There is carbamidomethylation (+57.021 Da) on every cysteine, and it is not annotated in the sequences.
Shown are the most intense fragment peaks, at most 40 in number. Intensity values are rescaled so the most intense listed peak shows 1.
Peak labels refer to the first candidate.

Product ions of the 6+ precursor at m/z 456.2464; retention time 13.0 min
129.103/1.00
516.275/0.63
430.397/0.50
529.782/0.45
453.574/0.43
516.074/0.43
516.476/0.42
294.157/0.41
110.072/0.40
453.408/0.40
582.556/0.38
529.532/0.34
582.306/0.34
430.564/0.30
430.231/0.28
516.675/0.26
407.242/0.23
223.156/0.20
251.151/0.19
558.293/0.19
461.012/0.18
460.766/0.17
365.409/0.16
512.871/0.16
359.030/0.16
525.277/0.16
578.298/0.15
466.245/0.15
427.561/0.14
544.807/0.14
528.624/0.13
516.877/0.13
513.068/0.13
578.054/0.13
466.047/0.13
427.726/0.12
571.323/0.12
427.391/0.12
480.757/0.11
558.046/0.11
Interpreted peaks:
- H immonium, 110.072
- a2+, 129.103
- b3+, 294.157
- b4+, 407.242
- y21^6, 430.231
- y21^6 M+1, 430.397
- y21^6 M+2, 430.564
- prec-NH3^6, 453.408
- prec-NH3^6 M+1, 453.574
- y8++, 480.757
- y13+++, 528.624
- y9++, 544.807
- y14+++, 571.323
Peptide call: GVHIPNCDKKGFYKKKQCRPSKG
Probability correct: 90%
Close rivals: nothing close
Molecular formula: C119H194N38O32S2
Monoisotopic mass: 2731.4163 Da
Matched intensity: 42%
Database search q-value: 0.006
Species: Homo sapiens
Neutral mass: 2731.435 Da
Order not shown by the fragments: G1-V2, P5-K9, G11-K14, K16-G23

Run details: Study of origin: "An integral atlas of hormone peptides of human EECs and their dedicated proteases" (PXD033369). Sample from Homo sapiens. Sample details: genotype: wild type. Peptides analyzed as is, no protease digest. Instrument for these spectra: Orbitrap Exploris 480.